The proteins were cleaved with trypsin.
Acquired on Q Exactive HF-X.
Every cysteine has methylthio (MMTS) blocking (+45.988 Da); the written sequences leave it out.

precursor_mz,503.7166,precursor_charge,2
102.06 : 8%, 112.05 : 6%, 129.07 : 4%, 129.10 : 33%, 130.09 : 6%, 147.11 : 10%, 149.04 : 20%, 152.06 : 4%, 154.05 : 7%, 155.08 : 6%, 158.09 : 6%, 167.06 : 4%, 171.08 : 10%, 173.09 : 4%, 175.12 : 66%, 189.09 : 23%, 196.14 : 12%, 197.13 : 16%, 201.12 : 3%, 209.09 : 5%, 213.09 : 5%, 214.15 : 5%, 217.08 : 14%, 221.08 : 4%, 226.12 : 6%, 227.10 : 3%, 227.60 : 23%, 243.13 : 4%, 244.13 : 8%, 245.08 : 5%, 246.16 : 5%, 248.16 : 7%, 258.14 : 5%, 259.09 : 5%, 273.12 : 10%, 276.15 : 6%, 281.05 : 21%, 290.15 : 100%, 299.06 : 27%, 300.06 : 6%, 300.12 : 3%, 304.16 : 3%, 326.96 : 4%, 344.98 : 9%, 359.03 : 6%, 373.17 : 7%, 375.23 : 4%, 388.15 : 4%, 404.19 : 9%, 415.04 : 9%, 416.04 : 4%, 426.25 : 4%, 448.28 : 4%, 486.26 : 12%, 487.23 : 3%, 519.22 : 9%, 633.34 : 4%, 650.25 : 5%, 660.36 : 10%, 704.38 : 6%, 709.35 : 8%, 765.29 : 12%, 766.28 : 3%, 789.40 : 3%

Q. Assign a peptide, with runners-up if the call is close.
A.
1. QIDMDNDR (prob. 99%)

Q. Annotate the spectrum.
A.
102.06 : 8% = n/a, 112.05 : 6% = n/a, 129.07 : 4% = n/a, 129.10 : 33% = n/a, 130.09 : 6% = n/a, 147.11 : 10% = n/a, 149.04 : 20% = n/a, 152.06 : 4% = n/a, 154.05 : 7% = n/a, 155.08 : 6% = n/a, 158.09 : 6% = y_1-NH3+, 167.06 : 4% = n/a, 171.08 : 10% = n/a, 173.09 : 4% = n/a, 175.12 : 66% = y_1+, 189.09 : 23% = n/a, 196.14 : 12% = n/a, 197.13 : 16% = n/a, 201.12 : 3% = n/a, 209.09 : 5% = n/a, 213.09 : 5% = n/a, 214.15 : 5% = a_2+, 217.08 : 14% = n/a, 221.08 : 4% = n/a, 226.12 : 6% = n/a, 227.10 : 3% = n/a, 227.60 : 23% = n/a, 243.13 : 4% = n/a, 244.13 : 8% = n/a, 245.08 : 5% = n/a, 246.16 : 5% = n/a, 248.16 : 7% = n/a, 258.14 : 5% = n/a, 259.09 : 5% = n/a, 273.12 : 10% = y_2-NH3+, 276.15 : 6% = n/a, 281.05 : 21% = n/a, 290.15 : 100% = y_2+, 299.06 : 27% = n/a, 300.06 : 6% = n/a, 300.12 : 3% = n/a, 304.16 : 3% = n/a, 326.96 : 4% = n/a, 344.98 : 9% = n/a, 359.03 : 6% = n/a, 373.17 : 7% = n/a, 375.23 : 4% = n/a, 388.15 : 4% = n/a, 404.19 : 9% = y_3+, 415.04 : 9% = n/a, 416.04 : 4% = n/a, 426.25 : 4% = n/a, 448.28 : 4% = n/a, 486.26 : 12% = n/a, 487.23 : 3% = n/a, 519.22 : 9% = y_4+, 633.34 : 4% = n/a, 650.25 : 5% = y_5+, 660.36 : 10% = n/a, 704.38 : 6% = n/a, 709.35 : 8% = n/a, 765.29 : 12% = y_6+, 766.28 : 3% = n/a, 789.40 : 3% = n/a

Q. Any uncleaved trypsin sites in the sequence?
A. Missed cleavages: none.